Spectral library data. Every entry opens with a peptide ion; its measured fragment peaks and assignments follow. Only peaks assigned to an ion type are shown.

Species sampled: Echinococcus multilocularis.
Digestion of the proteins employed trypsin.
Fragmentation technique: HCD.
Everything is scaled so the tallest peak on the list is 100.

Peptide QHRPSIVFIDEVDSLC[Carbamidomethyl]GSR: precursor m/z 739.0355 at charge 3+
175.119=22 "y1",
183.113=7 "SI-H2O internal",
201.123=9 "SI internal",
217.081=7 "DE-CO internal",
229.117=9 "ID internal",
233.164=16 "FI-CO internal",
245.076=16 "DE internal",
261.160=8 "FI internal",
319.172=18 "y3",
351.196=11 "b6-H2O²⁺",
351.689=7 "b6-NH3²⁺",
360.201=8 "b6²⁺",
376.187=14 "FID internal",
400.730=22 "b7-H2O²⁺",
401.223=18 "b7-NH3²⁺",
409.735=21 "b7²⁺",
422.225=8 "b3",
462.174=11 "y4-NH3",
474.265=20 "b8-H2O²⁺",
474.759=14 "b8-NH3²⁺",
479.202=29 "y4",
483.271=16 "b8²⁺",
588.318=30 "b10-H2O²⁺",
592.285=14 "y5",
597.321=12 "b10²⁺",
606.305=11 "b5",
679.318=67 "y6",
691.400=11 "a6",
702.371=20 "b6-NH3",
719.391=33 "b6",
790.473=14 "a7",
794.346=100 "y7",
800.447=8 "b7-H2O",
801.437=30 "b7-NH3",
818.461=45 "b7",
893.415=48 "y8",
937.532=13 "a8",
947.521=7 "b8-H2O",
948.510=22 "b8-NH3",
965.534=43 "b8",
1004.445=9 "y9-H2O",
1022.452=26 "y9",
1137.485=67 "y10",
1193.646=11 "b10",
1250.565=17 "y11",
1397.626=9 "y12"
Confidence: confident

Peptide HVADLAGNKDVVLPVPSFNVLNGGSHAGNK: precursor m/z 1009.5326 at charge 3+
209.140=78 "a2",
237.135=86 "b2",
290.161=17 "b3-H2O",
308.173=10 "b3",
318.177=9 "y3",
332.160=9 "PSF internal",
389.215=9 "y4",
423.199=30 "b4",
446.202=23 "PSFN internal",
502.749=11 "b10-NH3²⁺",
511.255=40 "b10²⁺",
526.274=10 "y5",
536.283=24 "b5",
560.792=23 "b11²⁺",
607.319=40 "b6",
664.337=12 "b7",
666.865=12 "b13²⁺",
715.389=13 "b14²⁺",
715.894=14 "b14²⁺ M+1",
727.344=33 "y8",
741.362=12 "y15-NH3²⁺",
749.874=58 "y15²⁺",
764.922=12 "b15²⁺",
778.382=20 "b8",
824.362=10 "y9-NH3",
841.396=48 "y9",
906.477=9 "b9",
954.478=53 "y10",
1021.499=10 "b10",
1053.539=16 "y11",
1120.565=21 "b11",
1167.586=22 "y12",
1219.644=24 "b12",
1315.679=12 "b13-NH3",
1332.733=46 "b13",
1480.728=9 "y15-H2O",
1481.704=9 "y15-NH3",
1498.740=100 "y15",
1528.828=21 "b15",
1677.828=8 "y17-NH3",
1694.853=39 "y17"
Confidence: confident

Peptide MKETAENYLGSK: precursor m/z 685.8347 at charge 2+
102.056=1 "immonium E",
104.053=10 "immonium M",
129.102=100 "y1-H2O",
130.086=3 "y1-NH3",
136.076=2 "immonium Y",
147.113=6 "y1",
234.145=4 "y2",
240.135=4 "KE-H2O internal",
243.117=2 "b2-NH3",
244.094=1 "EN internal",
258.146=1 "KE internal",
260.143=13 "b2",
278.114=1 "NY internal",
291.166=13 "y3",
315.130=2 "AEN internal",
371.176=2 "b3-H2O",
389.187=12 "b3",
404.250=10 "y4",
407.158=1 "ENY internal",
490.231=1 "b4",
567.312=5 "y5",
611.799=1 "y11-NH3²⁺",
620.312=3 "y11²⁺",
664.335=2 "y6-NH3",
676.833=1 "parent-H2O²⁺",
681.356=6 "y6",
792.390=1 "y7-H2O",
804.360=2 "b7",
810.404=6 "y7",
881.439=9 "y8",
982.484=17 "y9",
1093.510=6 "y10-H2O",
1111.526=24 "y10",
1239.620=2 "y11"
Confidence: confident

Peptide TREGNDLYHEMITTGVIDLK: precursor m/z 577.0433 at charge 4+
159.076=3 "TG internal",
185.165=3 "VI-CO internal",
201.124=4 "DL-CO internal",
213.158=2 "VI internal",
229.119=7 "DL internal",
242.186=6 "y2-H2O",
258.145=6 "TGV internal",
260.197=49 "y2",
267.109=9 "HE internal",
270.181=3 "GVI internal",
301.130=3 "YH internal",
328.187=5 "VID internal",
337.148=4 "b6²⁺",
357.213=3 "y3-H2O",
375.224=15 "y3",
380.138=3 "HEM-H2O internal",
385.210=7 "GVID internal",
398.151=3 "HEM internal",
430.173=5 "YHE internal",
488.307=25 "y4",
543.752=33 "b9²⁺",
558.264=3 "b5",
587.379=9 "y5",
599.762=4 "b10-NH3²⁺",
608.272=100 "b10²⁺",
644.398=29 "y6",
664.790=3 "b11-H2O²⁺",
665.282=3 "b11-NH3²⁺",
673.290=27 "b6",
673.792=41 "b11²⁺",
730.330=10 "b12²⁺",
745.446=15 "y7",
771.853=8 "b13-H2O²⁺",
786.373=14 "b7",
846.495=4 "y8",
921.443=7 "a8",
949.438=36 "b8",
1086.500=3 "b9"
Confidence: confident

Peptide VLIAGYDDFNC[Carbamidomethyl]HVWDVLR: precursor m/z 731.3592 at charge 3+
157.134=13 "IA-CO internal",
159.091=5 "immonium W",
175.119=50 "y1",
185.129=14 "IA internal",
185.165=100 "a2",
193.098=12 "GY-CO internal",
199.180=12 "LI-CO internal",
213.160=86 "b2",
221.092=7 "GY internal",
227.176=7 "LI internal",
237.134=8 "HV internal",
262.119=7 "FN internal",
288.202=12 "y2",
326.244=13 "b3",
336.120=4 "GYD internal",
387.272=35 "y3",
502.300=15 "y4",
599.352=24 "b6-H2O",
673.329=9 "y10²⁺",
688.379=49 "y5",
787.448=25 "y6",
889.889=4 "y14-NH3²⁺",
898.394=11 "y14²⁺",
924.511=23 "y7",
933.912=12 "y15²⁺",
1084.533=17 "y8",
1198.581=17 "y9",
1345.640=7 "y10"
Confidence: confident